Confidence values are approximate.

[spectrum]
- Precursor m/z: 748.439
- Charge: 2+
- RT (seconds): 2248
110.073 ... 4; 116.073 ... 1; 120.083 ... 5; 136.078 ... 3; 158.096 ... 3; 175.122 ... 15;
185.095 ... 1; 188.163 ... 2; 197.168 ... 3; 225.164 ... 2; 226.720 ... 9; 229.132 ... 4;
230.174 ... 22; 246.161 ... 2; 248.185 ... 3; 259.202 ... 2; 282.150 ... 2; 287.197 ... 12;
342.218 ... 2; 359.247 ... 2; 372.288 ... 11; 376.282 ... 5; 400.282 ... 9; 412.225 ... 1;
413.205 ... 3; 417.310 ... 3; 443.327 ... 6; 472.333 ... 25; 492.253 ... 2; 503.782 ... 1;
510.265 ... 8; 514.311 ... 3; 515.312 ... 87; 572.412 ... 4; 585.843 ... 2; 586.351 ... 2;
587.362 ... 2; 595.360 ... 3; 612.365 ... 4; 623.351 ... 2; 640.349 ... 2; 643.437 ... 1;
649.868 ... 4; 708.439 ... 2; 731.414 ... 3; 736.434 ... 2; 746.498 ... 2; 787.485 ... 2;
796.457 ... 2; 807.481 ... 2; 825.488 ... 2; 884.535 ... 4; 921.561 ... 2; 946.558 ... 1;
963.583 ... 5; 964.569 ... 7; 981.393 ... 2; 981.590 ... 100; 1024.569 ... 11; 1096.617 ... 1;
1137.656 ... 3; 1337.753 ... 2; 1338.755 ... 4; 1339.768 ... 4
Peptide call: [+229.1629]-GIDPPSLDLLAR
How sure: fairly confident
Modifications: a TMT 6/10/11-plex tag on the N-terminus
Elemental formula: C64[13C]4H115N16[15N]O20
Explained intensity: 78%
Backbone bonds with an ion: 11 of 11
Precursor neutral mass: 1494.863 Da
Residues whose order the peaks leave open: none
Explained peaks:
981.590 y9+
515.312 b3+
472.333 y4+
230.174 whole tag
175.122 y1+
287.197 b1+
1024.569 b8+
372.288 a2+
400.282 b2+
510.265 internal PPSLD
964.569 y9-NH3+
963.583 y9-H2O+
612.365 b4+
884.535 y8+
229.132 y2-NH3+
1137.656 b9+
413.205 internal PSLD
158.096 y1-NH3+
259.202 a1+
623.351 internal PPSLDL
796.457 b6+
587.362 y5+
787.485 y7+
359.247 y3+
342.218 y3-NH3+
246.161 y2+
282.150 internal PPS
1096.617 y10+
185.095 internal PS

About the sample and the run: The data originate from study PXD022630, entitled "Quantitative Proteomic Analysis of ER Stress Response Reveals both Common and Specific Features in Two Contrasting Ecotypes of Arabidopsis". Sample organism: Arabidopsis thaliana. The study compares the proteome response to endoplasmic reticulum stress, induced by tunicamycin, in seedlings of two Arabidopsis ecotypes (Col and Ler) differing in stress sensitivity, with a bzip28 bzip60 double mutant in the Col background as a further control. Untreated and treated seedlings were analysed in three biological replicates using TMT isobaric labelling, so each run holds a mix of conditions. Sample details: material: whole seedlings. Digestion enzyme: trypsin. Instrument: Q Exactive, HCD.